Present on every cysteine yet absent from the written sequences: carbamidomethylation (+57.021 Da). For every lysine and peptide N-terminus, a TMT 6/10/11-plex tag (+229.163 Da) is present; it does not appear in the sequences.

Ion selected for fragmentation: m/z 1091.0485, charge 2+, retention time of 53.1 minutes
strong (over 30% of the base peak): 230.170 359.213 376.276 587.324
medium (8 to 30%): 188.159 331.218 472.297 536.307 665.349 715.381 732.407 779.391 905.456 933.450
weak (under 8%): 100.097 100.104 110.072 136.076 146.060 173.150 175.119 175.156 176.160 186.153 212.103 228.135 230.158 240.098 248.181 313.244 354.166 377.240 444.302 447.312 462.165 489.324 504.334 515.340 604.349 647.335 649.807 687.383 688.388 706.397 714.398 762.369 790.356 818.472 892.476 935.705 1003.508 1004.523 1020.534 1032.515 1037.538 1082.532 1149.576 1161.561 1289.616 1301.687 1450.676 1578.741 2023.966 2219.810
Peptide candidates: {"ELDQW(diox)VEQLNECK": "good, 90%"}
Theoretical neutral mass: 2180.0825 Da | Error: -0.0 ppm | Cleavages seen: 12 of 12 | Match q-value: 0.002 | Organism: Mus musculus | Residues whose order the peaks leave open: none
Matched peaks: y1+ (376.276), y2+ (536.307), y3+ (665.349), y4+ (779.391), y5+ (892.476), y6+ (1020.534), y7+ (1149.576), b1+ (359.213), b2+ (472.297), b3+ (587.324), b4+ (715.381), b5+ (933.450), b6+ (1032.515), b7+ (1161.561), b8+ (1289.616), y3-H2O+ (647.335), y4-NH3+ (762.369), y6-NH3+ (1003.508), a1+ (331.218), a2+ (444.302), a4+ (687.383), a5+ (905.456), a6+ (1004.523), prec-NH3++ (1082.532), int LN (228.135), int DQW(diox) (462.165), intact tag (230.170)

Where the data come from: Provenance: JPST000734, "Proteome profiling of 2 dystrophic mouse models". Origin (species): Mus musculus. Experimental condition: strain: C57BL/6 background; material: tibialis anterior muscle; health: mixed: healthy and Duchenne muscular dystrophy models; time: 16 weeks of age; multiplexed genotypes: wild type, mdx, mdx52 (3 mice each); fraction: IEF fraction 15. The proteins had been digested by trypsin. Instrument: Q Exactive, HCD.